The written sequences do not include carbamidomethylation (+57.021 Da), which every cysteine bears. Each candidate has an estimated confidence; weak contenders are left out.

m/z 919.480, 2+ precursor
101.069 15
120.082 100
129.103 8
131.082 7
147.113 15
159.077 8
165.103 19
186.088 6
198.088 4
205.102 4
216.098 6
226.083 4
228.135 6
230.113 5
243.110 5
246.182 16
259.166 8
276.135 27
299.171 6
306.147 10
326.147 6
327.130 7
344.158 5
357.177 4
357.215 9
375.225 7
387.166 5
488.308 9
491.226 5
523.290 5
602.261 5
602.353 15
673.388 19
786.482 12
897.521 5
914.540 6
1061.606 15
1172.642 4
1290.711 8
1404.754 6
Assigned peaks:
120.082  immonium F
129.103  y1-H2O
131.082  a2
147.113  y1
159.077  b2
186.088  int AN
198.088  int NT-H2O
216.098  int NT
228.135  int NL
230.113  int TQ
243.110  int QN
246.182  y2
276.135  int FQ
299.171  int LAN
306.147  b3
326.147  int QNT-H2O
344.158  int QNT
357.177  int NLE
357.215  y3-H2O
375.225  y3
488.308  y4
491.226  int FQNT
602.353  y5
673.388  y6
786.482  y7
897.521  y8-NH3
914.540  y8
1061.606  y9
1172.642  y10-NH3
1290.711  y11
1404.754  y12
Best match: SAFQNTQFQLANLEVK
How sure: very strong, 99%
Molecular formula: C82H128N22O26; Monoisotopic mass: 1836.9370 Da; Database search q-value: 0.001; Neutral mass: 1836.945 Da; Stretches of unproven order: S1-A2, T6-Q7

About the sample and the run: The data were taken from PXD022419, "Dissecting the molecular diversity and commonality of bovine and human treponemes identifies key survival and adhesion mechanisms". Cleaved with trypsin. The instrument used was Q Exactive.